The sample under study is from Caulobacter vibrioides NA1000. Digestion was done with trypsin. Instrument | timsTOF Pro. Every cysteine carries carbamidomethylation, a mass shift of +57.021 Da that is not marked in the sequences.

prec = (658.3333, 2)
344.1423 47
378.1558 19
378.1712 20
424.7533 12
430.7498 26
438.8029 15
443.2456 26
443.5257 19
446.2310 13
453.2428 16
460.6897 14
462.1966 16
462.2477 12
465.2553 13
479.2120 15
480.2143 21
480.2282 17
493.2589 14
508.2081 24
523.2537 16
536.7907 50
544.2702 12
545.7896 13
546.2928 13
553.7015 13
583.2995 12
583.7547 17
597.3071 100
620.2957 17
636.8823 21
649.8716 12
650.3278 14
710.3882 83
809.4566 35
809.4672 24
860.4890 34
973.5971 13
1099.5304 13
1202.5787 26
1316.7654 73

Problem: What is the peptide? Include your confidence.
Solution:
1) LDDYVIGQGHAK	0.99

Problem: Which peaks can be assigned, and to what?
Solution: b(3) = 344.1423, y(5)-NH3 = 523.2537, y(10)^2+ = 544.2702, y(6) = 597.3071, y(7) = 710.3882, y(8) = 809.4672, y(11) = 1202.5787

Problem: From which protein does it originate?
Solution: ATP-dependent Clp protease ATP-binding subunit ClpX (clpX, B8GX14), residues 73 to 84.

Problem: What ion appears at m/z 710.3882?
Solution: m/z 710.3882 = y(7); the last 7 residues (IGQGHAK), charge 1+.

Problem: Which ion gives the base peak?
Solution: You are looking at y(6) at m/z 597.3071, which corresponds to the last 6 residues (GQGHAK), charge 1+.